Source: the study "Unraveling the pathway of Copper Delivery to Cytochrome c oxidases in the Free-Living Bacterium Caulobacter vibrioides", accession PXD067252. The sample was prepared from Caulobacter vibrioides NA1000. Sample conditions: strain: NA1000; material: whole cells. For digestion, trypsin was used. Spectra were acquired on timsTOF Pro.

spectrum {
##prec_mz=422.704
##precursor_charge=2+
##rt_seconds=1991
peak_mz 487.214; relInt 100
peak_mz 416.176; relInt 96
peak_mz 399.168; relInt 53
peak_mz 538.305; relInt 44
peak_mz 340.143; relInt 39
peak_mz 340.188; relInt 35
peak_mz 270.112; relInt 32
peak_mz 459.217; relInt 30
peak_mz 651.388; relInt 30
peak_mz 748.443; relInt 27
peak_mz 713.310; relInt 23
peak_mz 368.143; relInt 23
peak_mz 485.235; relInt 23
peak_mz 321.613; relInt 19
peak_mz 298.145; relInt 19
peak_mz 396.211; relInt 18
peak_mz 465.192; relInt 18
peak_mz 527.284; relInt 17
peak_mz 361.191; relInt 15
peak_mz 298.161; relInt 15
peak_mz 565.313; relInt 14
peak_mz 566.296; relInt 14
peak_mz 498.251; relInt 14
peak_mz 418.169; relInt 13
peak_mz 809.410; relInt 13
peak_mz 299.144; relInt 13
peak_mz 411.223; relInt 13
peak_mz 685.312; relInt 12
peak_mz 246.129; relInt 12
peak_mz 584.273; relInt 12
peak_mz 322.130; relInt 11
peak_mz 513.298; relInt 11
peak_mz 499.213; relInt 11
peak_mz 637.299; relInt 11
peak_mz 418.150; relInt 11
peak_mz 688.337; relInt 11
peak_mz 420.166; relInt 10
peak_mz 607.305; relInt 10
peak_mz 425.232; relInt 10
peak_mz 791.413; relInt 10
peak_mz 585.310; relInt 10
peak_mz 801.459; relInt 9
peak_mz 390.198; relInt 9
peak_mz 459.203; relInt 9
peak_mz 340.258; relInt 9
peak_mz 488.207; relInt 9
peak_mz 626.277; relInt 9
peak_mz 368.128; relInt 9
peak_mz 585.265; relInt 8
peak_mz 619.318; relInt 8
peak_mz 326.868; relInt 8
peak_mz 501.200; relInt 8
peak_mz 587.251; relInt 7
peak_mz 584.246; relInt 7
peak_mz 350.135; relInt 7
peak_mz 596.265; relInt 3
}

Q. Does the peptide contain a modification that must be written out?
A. No, nothing to report.

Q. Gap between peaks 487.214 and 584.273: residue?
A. Peak-to-peak difference 97.059; matches proline (P), residue mass 97.053.

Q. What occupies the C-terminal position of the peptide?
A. The residue is leucine or isoleucine (L/I).

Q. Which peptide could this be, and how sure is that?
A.
  FMHAPEL [very likely, 95%]

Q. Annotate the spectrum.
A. y5 = 566.296, b3 = 416.176, b4 = 487.214, b5 = 584.273, b6 = 713.310, y3-H2O = 340.188, y4-H2O = 411.223, a4 = 459.217, a6 = 685.312, int MHA = 340.143

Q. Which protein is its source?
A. UDP-N-acetylglucosamine 1-carboxyvinyltransferase (murA, B8GZB1), residues 337 to 343.

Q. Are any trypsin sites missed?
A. Zero missed sites.

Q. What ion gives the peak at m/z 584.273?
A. That's b5 at m/z 584.273, in other words the first 5 residues (FMHAP), charge 1+.

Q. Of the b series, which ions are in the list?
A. b3, b4, b5 and b6.